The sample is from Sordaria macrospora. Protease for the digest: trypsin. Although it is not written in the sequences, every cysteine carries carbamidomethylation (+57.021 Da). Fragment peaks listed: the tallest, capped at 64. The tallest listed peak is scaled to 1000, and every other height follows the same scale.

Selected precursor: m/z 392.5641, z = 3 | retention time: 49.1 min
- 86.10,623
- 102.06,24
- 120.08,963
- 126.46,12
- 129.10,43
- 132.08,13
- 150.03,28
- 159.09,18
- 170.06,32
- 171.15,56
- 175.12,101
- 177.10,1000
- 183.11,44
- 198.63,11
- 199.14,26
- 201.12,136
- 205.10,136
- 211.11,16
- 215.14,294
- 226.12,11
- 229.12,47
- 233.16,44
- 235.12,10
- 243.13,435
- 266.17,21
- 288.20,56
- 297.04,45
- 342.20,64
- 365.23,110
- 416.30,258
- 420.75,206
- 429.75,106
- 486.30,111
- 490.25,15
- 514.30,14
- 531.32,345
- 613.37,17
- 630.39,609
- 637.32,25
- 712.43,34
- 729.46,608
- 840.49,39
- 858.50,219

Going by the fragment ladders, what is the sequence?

Precursor m/z = 392.5641, charge = 3+, neutral mass = 1174.670 Da.

For the y series, read from the C-terminus and start from water plus a proton (19.018):
y1 175.12: +156.10 = R
y2 288.20: +113.08 = L/I
y3 416.30: +128.10 = K
y4 531.32: +115.02 = D
y5 630.39: +99.07 = V
y6 729.46: +99.07 = V
y7 858.50: +129.04 = E
Taking the last y ion from MH+ leaves 317.18 = an open gap

What the steps support is [317.18 Da]EVVDKLR; they leave the rest open. L is written for L/I.

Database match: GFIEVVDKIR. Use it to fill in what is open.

GFI accounts for the 317.18 gap (calc. 317.174).
Total: 1174.671 Da calculated, 1174.670 Da from the precursor.

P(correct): 99%
Assigned peaks:
| m/z | ion |
|---|---|
| 175.12 | y1 |
| 288.20 | y2 |
| 416.30 | y3 |
| 531.32 | y4 |
| 266.17 | y4++ |
| 630.39 | y5 |
| 729.46 | y6 |
| 365.23 | y6++ |
| 858.50 | y7 |
| 429.75 | y7++ |
| 486.30 | y8++ |
| 205.10 | b2 |
| 514.30 | y4-NH3 |
| 613.37 | y5-NH3 |
| 712.43 | y6-NH3 |
| 840.49 | y7-H2O |
| 420.75 | y7-H2O++ |
| 177.10 | a2 |
| 171.15 | int VV-CO |
| 199.14 | int VV |
| 201.12 | int EV-CO |
| 211.11 | int EV-H2O |
| 215.14 | int IE-CO |
| 229.12 | int EV |
| 243.13 | int IE |
| 342.20 | int IEV |
| 86.10 | L/I immonium |
| 102.06 | E immonium |
| 120.08 | F immonium |